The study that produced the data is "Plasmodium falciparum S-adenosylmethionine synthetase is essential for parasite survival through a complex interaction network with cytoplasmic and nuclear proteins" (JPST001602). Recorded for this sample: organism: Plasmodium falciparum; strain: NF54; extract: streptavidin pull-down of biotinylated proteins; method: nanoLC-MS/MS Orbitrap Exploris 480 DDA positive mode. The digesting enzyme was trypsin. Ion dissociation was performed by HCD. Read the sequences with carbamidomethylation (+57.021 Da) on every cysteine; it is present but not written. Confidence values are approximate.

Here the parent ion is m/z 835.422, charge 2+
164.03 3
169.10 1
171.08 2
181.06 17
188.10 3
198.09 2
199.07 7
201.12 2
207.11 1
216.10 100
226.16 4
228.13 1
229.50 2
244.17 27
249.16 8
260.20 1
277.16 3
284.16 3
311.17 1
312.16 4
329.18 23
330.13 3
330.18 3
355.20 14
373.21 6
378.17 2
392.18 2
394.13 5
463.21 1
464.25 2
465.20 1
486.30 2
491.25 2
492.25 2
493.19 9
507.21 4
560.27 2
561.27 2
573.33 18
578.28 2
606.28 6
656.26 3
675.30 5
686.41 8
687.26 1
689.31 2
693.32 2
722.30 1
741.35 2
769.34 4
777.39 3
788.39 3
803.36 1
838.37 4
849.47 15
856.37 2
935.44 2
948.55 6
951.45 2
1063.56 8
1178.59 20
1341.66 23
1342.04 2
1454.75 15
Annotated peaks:
188.10: a2
198.09: b2-H2O
199.07: b2-NH3
201.12: int(IS)
216.10: b2
226.16: y2-H2O
244.17: y2
249.16: int(LY-CO)
277.16: int(LY)
311.17: b3-H2O
312.16: b3-NH3
329.18: b3
355.20: y3-H2O
373.21: y3
378.17: int(DVY)
392.18: int(LYD)
394.13: int(YDD)
464.25: a4
486.30: y4
491.25: int(DVYI)
492.25: b4
493.19: int(YDDV)
507.21: int(LYDD)
573.33: y5
686.41: y6
722.30: b6
803.36: b7-H2O
849.47: y7
948.55: y8
1063.56: y9
1178.59: y10
1341.66: y11
1454.75: y12
What it could be:
1. SQLYDDVYISIEPK, 99%
Chemical formula: C76H116N16O26; Calculated monoisotopic mass: 1668.8247 Da; Share of listed intensity explained: 80%; Backbone bonds with an ion: 11 of 13; Measured neutral mass: 1668.829 Da